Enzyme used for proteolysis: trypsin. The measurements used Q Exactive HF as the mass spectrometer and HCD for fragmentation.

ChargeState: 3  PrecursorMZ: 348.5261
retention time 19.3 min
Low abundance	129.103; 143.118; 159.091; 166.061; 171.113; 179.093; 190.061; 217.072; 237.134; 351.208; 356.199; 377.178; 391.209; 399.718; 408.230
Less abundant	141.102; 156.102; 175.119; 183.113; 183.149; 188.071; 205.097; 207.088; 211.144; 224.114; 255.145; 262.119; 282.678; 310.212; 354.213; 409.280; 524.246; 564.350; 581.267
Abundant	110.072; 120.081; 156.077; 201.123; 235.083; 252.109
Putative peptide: DINHPIVVH (0.99)
PTMs: none
Molecular formula: C47H74N14O13
Calculated monoisotopic mass: 1042.5560 Da
Precursor error: +0.5 ppm
Matched intensity: 62%
Backbone bonds with an ion: 6 of 8
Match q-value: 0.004
Measured neutral mass: 1042.556 Da
Specificity: one end was not made by the enzyme
Residues the ladder does not order: D1-I2, P5-I6
Matched peaks: [(110.07, "imm. H"), (156.08, "y1"), (183.15, "int. PI-CO"), (201.12, "a2"), (211.14, "int. PI"), (224.11, "int. NH-CO"), (237.13, "y2-H2O"), (252.11, "int. NH"), (255.15, "y2"), (282.68, "y5^2+"), (310.21, "int. PIV"), (351.21, "y6^2+"), (354.21, "y3"), (399.72, "y7-NH3^2+"), (408.23, "y7^2+"), (409.28, "int. PIVV"), (564.35, "y5")]